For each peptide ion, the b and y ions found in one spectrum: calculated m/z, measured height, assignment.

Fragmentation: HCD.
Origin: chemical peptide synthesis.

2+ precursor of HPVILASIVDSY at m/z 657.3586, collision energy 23
moz 182.081 rel 4568 id y1
moz 235.119 rel 360 id b2
moz 269.113 rel 8721 id y2
moz 334.187 rel 205 id b3
moz 359.716 rel 409 id b7^2
moz 384.140 rel 4453 id y3
moz 416.258 rel 4634 id b8^2
moz 447.271 rel 778 id b4
moz 465.792 rel 7993 id b9^2
moz 483.209 rel 2128 id y4
moz 523.306 rel 4473 id b10^2
moz 560.355 rel 1084 id b5
moz 566.822 rel 5244 id b11^2
moz 596.293 rel 450 id y5
moz 631.393 rel 2559 id b6
moz 683.325 rel 496 id y6
moz 718.425 rel 3958 id b7
moz 754.362 rel 191 id y7
moz 831.509 rel 8008 id b8
moz 867.446 rel 246 id y8
moz 930.577 rel 10000 id b9
moz 1045.604 rel 7764 id b10
moz 1132.636 rel 2515 id b11

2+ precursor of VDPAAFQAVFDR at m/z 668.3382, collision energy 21
moz 175.119 rel 85 id y1
moz 215.103 rel 301 id b2
moz 290.146 rel 82 id y2
moz 383.193 rel 226 id b4
moz 437.214 rel 314 id y3
moz 454.230 rel 576 id b5
moz 536.283 rel 187 id y4
moz 561.291 rel 10000 id y10^2
moz 601.298 rel 290 id b6
moz 607.320 rel 316 id y5
moz 618.804 rel 429 id y11^2
moz 729.357 rel 157 id b7
moz 735.378 rel 387 id y6
moz 800.394 rel 95 id b8
moz 882.447 rel 909 id y7
moz 899.462 rel 234 id b9
moz 953.484 rel 593 id y8
moz 1024.521 rel 194 id y9
moz 1121.574 rel 640 id y10
moz 1236.601 rel 63 id y11

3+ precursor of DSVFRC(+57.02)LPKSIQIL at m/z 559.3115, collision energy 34
moz 132.102 rel 10000 id y1
moz 203.066 rel 1338 id b2
moz 245.186 rel 2981 id y2
moz 302.135 rel 737 id b3
moz 439.713 rel 350 id b7^2
moz 536.315 rel 478 id y9^2
moz 595.803 rel 2163 id b10^2
moz 605.304 rel 764 id b5
moz 652.345 rel 1547 id b11^2
moz 716.374 rel 1204 id b12^2
moz 765.335 rel 1092 id b6
moz 772.916 rel 505 id b13^2
moz 878.419 rel 8364 id b7
moz 975.472 rel 366 id b8
moz 1103.567 rel 759 id b9

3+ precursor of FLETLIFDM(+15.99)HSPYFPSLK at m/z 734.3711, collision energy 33
moz 147.113 rel 2211 id y1
moz 260.197 rel 1294 id y2
moz 261.160 rel 7603 id b2
moz 347.229 rel 481 id y3
moz 390.202 rel 1425 id b3
moz 444.282 rel 10000 id y4
moz 491.250 rel 766 id b4
moz 591.350 rel 1924 id y5
moz 611.800 rel 763 id y10^2
moz 669.313 rel 1356 id y11^2
moz 717.418 rel 583 id b6
moz 742.848 rel 3823 id y12^2
moz 799.390 rel 3005 id y13^2
moz 851.466 rel 5020 id y7
moz 855.932 rel 932 id y14^2
moz 906.455 rel 1940 id y15^2
moz 938.498 rel 2739 id y8
moz 970.977 rel 2515 id y16^2
moz 1075.557 rel 1567 id y9
moz 1484.688 rel 1015 id y12

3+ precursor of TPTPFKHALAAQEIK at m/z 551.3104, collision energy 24
moz 147.113 rel 1164 id y1
moz 199.108 rel 3650 id b2
moz 260.197 rel 3127 id y2
moz 300.155 rel 1219 id b3
moz 330.190 rel 101 id y6^2
moz 386.732 rel 215 id y7^2
moz 405.219 rel 947 id b7^2
moz 422.250 rel 281 id y8^2
moz 440.737 rel 3269 id b8^2
moz 490.780 rel 1993 id y9^2
moz 497.279 rel 3638 id b9^2
moz 517.298 rel 461 id y4
moz 532.798 rel 1716 id b10^2
moz 544.277 rel 91 id b5
moz 554.827 rel 313 id y10^2
moz 568.317 rel 531 id b11^2
moz 588.335 rel 1589 id y5
moz 628.362 rel 507 id y11^2
moz 632.346 rel 700 id b12^2
moz 659.372 rel 4089 id y6
moz 672.372 rel 640 id b6
moz 676.888 rel 10000 id y12^2
moz 696.867 rel 5073 id b13^2
moz 727.412 rel 5664 id y13^2
moz 753.409 rel 811 id b14^2
moz 772.456 rel 2590 id y7
moz 775.938 rel 953 id y14^2
moz 809.430 rel 127 id b7
moz 843.493 rel 1461 id y8
moz 880.468 rel 164 id b8
moz 980.552 rel 419 id y9
moz 1108.647 rel 72 id y10

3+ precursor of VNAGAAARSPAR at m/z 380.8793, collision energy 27
moz 175.119 rel 584 id y1
moz 214.119 rel 1079 id b2
moz 285.156 rel 133 id b3
moz 329.193 rel 221 id y6^2
moz 342.177 rel 72 id b4
moz 343.209 rel 106 id y3
moz 356.198 rel 98 id b8^2
moz 364.712 rel 603 id y7^2
moz 400.230 rel 945 id y8^2
moz 413.214 rel 21 id b5
moz 428.741 rel 3081 id y9^2
moz 430.241 rel 272 id y4
moz 464.260 rel 8770 id y10^2
moz 521.281 rel 10000 id y11^2
moz 711.390 rel 354 id b8

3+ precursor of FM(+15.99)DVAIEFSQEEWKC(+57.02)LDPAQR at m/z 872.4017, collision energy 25
moz 175.119 rel 493 id y1
moz 295.111 rel 4053 id b2
moz 410.138 rel 4939 id b3
moz 471.267 rel 9634 id y4
moz 494.256 rel 241 id y8^2
moz 509.206 rel 3179 id b4
moz 580.244 rel 1852 id b5
moz 586.294 rel 847 id y5
moz 587.295 rel 652 id y9^2
moz 651.817 rel 175 id y10^2
moz 693.328 rel 1003 id b6
moz 699.378 rel 278 id y6
moz 716.338 rel 170 id y11^2
moz 780.367 rel 449 id y12^2
moz 822.370 rel 494 id b7
moz 823.883 rel 1304 id y13^2
moz 859.409 rel 1464 id y7
moz 897.417 rel 2749 id y14^2
moz 961.939 rel 5298 id y15^2
moz 969.439 rel 141 id b8
moz 987.504 rel 634 id y8
moz 1018.481 rel 5547 id y16^2
moz 1053.999 rel 10000 id y17^2
moz 1072.969 rel 281 id b17^2
moz 1103.533 rel 2052 id y18^2
moz 1161.047 rel 6812 id y19^2
moz 1173.583 rel 440 id y9
moz 1234.565 rel 257 id y20^2
moz 1302.626 rel 197 id y10
moz 1431.669 rel 226 id y11
moz 1442.614 rel 131 id b12
moz 1646.759 rel 148 id y13

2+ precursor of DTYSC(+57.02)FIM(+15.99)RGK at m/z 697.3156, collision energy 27
moz 147.113 rel 587 id y1
moz 204.134 rel 1005 id y2
moz 217.082 rel 3398 id b2
moz 360.235 rel 2280 id y3
moz 380.145 rel 1735 id b3
moz 384.215 rel 108 id y6^2
moz 464.231 rel 1487 id y7^2
moz 467.177 rel 1840 id b4
moz 507.271 rel 3237 id y4
moz 507.747 rel 5605 id y8^2
moz 589.278 rel 10000 id y9^2
moz 595.752 rel 100 id b9^2
moz 620.355 rel 3022 id y5
moz 624.263 rel 205 id b10^2
moz 627.208 rel 493 id b5
moz 639.802 rel 7246 id y10^2
moz 767.423 rel 3818 id y6
moz 774.276 rel 662 id b6
moz 887.360 rel 413 id b7
moz 927.454 rel 3582 id y7
moz 1014.486 rel 5410 id y8
moz 1034.396 rel 93 id b8
moz 1177.549 rel 1406 id y9
moz 1190.497 rel 335 id b9
moz 1247.518 rel 385 id b10

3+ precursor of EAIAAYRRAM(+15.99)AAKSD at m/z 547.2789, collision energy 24
moz 134.045 rel 2444 id y1
moz 201.087 rel 3735 id b2
moz 221.077 rel 8486 id y2
moz 314.171 rel 2255 id b3
moz 349.172 rel 3350 id y3
moz 355.163 rel 893 id y7^2
moz 385.208 rel 861 id b4
moz 420.209 rel 726 id y4
moz 491.246 rel 4048 id y5
moz 511.264 rel 900 id y9^2
moz 638.281 rel 3853 id y6
moz 646.332 rel 1272 id b12^2
moz 663.833 rel 1318 id y12^2
moz 709.319 rel 4451 id y7
moz 710.380 rel 10000 id b13^2
moz 720.375 rel 2360 id y13^2